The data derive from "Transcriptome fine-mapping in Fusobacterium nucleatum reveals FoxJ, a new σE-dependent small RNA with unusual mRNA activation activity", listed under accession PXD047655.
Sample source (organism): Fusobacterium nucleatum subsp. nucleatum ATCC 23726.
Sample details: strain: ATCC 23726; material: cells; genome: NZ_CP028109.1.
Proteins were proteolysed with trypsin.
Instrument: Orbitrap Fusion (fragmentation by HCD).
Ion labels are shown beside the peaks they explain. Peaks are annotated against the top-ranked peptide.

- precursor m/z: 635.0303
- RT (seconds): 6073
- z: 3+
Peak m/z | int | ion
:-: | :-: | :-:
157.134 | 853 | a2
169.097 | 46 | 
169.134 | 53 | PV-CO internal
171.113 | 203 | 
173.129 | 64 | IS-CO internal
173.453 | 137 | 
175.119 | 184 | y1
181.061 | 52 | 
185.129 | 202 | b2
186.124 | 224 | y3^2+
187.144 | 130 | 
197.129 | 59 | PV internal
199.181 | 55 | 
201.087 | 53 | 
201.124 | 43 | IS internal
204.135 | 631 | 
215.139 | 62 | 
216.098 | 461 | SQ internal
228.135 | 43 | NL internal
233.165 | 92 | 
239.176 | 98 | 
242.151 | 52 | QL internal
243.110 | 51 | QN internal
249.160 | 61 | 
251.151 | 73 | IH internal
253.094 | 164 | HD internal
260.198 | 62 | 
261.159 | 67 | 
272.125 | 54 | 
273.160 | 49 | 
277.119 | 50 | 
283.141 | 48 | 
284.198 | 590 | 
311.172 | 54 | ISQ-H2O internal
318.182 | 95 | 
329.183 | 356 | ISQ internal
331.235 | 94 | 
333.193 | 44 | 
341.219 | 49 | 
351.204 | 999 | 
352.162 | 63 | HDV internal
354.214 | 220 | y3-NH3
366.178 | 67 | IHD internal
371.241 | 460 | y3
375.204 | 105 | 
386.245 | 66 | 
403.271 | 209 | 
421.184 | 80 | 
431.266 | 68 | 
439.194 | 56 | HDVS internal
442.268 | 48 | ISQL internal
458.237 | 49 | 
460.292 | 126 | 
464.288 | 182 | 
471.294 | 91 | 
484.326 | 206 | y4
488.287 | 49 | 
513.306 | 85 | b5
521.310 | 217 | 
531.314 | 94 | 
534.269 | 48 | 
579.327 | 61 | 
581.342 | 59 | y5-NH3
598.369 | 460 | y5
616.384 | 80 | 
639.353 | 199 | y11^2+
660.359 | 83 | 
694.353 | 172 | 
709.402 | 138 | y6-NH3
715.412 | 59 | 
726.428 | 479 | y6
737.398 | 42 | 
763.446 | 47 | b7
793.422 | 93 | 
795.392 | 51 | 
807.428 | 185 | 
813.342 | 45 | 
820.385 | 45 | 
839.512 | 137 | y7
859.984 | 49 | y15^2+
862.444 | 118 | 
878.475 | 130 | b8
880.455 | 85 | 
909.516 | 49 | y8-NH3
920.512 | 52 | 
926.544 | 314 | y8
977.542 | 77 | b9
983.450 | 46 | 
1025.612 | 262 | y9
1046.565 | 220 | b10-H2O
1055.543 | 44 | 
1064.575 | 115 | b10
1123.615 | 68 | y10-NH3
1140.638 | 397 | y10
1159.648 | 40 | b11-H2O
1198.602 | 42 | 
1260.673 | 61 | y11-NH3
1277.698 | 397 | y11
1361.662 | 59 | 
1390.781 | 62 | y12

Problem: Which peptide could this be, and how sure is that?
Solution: AISQLIHDVSIQNLPVR
Chance of being right: 0.99

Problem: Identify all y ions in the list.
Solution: y1, y3, y4, y5, y6, y7, y8, y9, y10, y11, y12 and y15.

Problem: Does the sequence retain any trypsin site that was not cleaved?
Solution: Zero missed sites.

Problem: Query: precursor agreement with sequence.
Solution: The computed m/z is 635.0302; the error is therefore +0.2 ppm.